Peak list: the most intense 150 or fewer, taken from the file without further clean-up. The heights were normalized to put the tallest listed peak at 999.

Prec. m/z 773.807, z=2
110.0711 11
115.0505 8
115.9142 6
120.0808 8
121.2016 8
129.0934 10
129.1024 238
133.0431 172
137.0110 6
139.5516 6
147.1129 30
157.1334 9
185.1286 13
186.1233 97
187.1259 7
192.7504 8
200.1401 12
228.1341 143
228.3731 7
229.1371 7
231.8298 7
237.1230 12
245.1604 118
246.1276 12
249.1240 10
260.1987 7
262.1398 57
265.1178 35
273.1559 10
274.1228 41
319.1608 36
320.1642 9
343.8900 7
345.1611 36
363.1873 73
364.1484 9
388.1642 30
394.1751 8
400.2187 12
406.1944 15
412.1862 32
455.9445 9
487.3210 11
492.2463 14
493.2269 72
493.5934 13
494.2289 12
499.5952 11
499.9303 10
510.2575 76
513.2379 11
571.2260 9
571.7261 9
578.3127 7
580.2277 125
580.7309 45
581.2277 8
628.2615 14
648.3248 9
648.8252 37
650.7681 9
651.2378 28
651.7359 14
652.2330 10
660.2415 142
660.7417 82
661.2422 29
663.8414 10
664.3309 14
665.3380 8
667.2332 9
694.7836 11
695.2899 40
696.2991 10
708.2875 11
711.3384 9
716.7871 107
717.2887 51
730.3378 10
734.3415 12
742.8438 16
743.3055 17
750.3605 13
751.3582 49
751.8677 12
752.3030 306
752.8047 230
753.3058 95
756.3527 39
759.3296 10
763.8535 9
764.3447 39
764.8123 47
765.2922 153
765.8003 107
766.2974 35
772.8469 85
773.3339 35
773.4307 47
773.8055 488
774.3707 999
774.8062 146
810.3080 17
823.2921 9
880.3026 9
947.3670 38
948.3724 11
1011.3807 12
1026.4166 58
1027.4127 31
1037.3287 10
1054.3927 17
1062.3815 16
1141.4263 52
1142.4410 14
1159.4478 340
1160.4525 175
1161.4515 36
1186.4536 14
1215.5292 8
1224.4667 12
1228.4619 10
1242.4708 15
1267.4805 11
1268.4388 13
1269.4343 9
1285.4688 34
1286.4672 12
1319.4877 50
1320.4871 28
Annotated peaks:
m/z 262.1398: y2
m/z 319.1608: y3
m/z 406.1944: y4
m/z 493.2269: y5
m/z 695.2899: y7
m/z 810.3080: y8
m/z 947.3670: y9
m/z 1062.3815: y10
m/z 1159.4478: y11
m/z 580.2277: y11^2+
m/z 1319.4877: y12
m/z 660.2415: y12^2+
m/z 716.7871: y13^2+
m/z 115.0505: b1
m/z 228.1341: b2
m/z 388.1642: b3
m/z 1054.3927: b9
m/z 1141.4263: b10
m/z 1228.4619: b11
m/z 1285.4688: b12
m/z 571.2260: y11-18^2+
m/z 651.2378: y12-18^2+
m/z 1267.4805: b12-18
m/z 200.1401: a2
m/z 764.8123: prec-18^2+
m/z 765.2922: prec-17^2+
m/z 773.8055: prec^2+
m/z 186.1233: internal GK
m/z 246.1276: internal LC[Carbamidomethyl]-28
m/z 273.1559: internal SGK
m/z 274.1228: internal LC[Carbamidomethyl]
m/z 667.2332: internal PDHDSD
m/z 110.0711: immonium H
m/z 133.0431: immonium C(cam)
m/z 187.1259: internal GK isotope
m/z 229.1371: b2 isotope
m/z 320.1642: y3 isotope
m/z 494.2289: y5 isotope
m/z 571.7261: y11-18^2+ isotope
m/z 580.7309: y11^2+ isotope
m/z 581.2277: y11^2+ 2nd isotope
m/z 651.7359: y12-18^2+ isotope
m/z 652.2330: y12-18^2+ 2nd isotope
m/z 660.7417: y12^2+ isotope
m/z 661.2422: y12^2+ 2nd isotope
m/z 696.2991: y7 isotope
m/z 717.2887: y13^2+ isotope
m/z 765.8003: prec-17^2+ isotope
m/z 766.2974: prec-17^2+ 2nd isotope
m/z 948.3724: y9 isotope
m/z 1160.4525: y11 isotope
m/z 1161.4515: y11 2nd isotope
m/z 1286.4672: b12 isotope
m/z 1320.4871: y12 isotope
Best candidate: [Carbamyl]-ALC[Carbamidomethyl]PDHDSDSSGKD
Estimated confidence: 99%
PTMs: carbamylation on the N-terminus and carbamidomethylation on C3 | Chemical formula: C59H91N19O28S | Theoretical neutral mass: 1545.6002 Da | Protein match: Zinc transporter ZIP6 (SLC39A6, Q13433) | Protein positions: 144-157 | Order not shown by the fragments: S8-D9, K13-D14

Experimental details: Taxon: Homo sapiens. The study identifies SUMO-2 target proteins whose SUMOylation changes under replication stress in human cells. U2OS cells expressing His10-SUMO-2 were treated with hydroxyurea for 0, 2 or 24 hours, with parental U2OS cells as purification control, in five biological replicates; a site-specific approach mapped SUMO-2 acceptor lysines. Recorded for this sample: strain: U2OS; treatment: untreated; time: 0 h; extract: His10-SUMO-2 conjugate purification (denaturing). Precursors were fragmented using HCD.